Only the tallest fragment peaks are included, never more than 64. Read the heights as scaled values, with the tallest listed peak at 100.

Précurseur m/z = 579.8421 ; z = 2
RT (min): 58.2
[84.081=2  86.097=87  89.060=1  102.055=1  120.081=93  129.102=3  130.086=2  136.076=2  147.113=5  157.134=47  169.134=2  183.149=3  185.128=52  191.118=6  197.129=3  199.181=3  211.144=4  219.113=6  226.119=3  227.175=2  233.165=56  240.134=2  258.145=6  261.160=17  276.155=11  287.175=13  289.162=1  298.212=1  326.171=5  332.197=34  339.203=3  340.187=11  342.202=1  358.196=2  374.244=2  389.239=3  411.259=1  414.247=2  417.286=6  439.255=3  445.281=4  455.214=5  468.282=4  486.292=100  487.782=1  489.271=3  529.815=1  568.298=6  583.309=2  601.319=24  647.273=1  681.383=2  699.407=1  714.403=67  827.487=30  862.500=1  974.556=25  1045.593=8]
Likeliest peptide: LAFIIDPLEK
Conf.: very strong
Modified residues: none | Molecular formula: C56H91N11O15 | Calculated monoisotopic mass: 1157.6696 Da | Backbone bonds with an ion: 9 of 9 | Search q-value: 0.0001 | Protein match: Glutathione synthetase (gshB, P73493) | Species: Synechocystis sp. | Observed mass: 1157.670 Da
Interpreted peaks: 84.081 is imm(K-NH3), 86.097 is imm(L/I), 102.055 is imm(E), 120.081 is imm(F), 129.102 is y1-H2O, 130.086 is y1-NH3, 147.113 is y1, 157.134 is a2, 183.149 is int(PL-CO), 185.128 is b2, 191.118 is int(AF-CO), 199.181 is int(II-CO), 211.144 is int(PL), 219.113 is int(AF), 227.175 is int(II), 233.165 is int(FI-CO), 258.145 is y2-H2O, 261.160 is int(FI), 276.155 is y2, 326.171 is int(IDP), 332.197 is b3, 340.187 is int(PLE), 342.202 is int(IID), 374.244 is int(FII), 389.239 is y3, 414.247 is y7++, 417.286 is a4, 439.255 is int(IIDP), 445.281 is b4, 455.214 is int(DPLE), 468.282 is y4-H2O, 486.292 is y4, 487.782 is y8++, 489.271 is int(FIID), 583.309 is y5-H2O, 601.319 is y5, 714.403 is y6, 827.487 is y7, 974.556 is y8, 1045.593 is y9

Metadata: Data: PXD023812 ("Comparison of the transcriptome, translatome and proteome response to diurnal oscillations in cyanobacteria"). organism=Synechocystis sp. PCC 6803 substr. GT-I. Recorded for this sample: strain: PCC 6803 substrain GT-I; material: cells; medium: BG-11; setting: turbidostat photobioreactor, artificial day-night light regime, 7% CO2. The protease used was trypsin. Instrument = Q Exactive HF; fragmentation = HCD.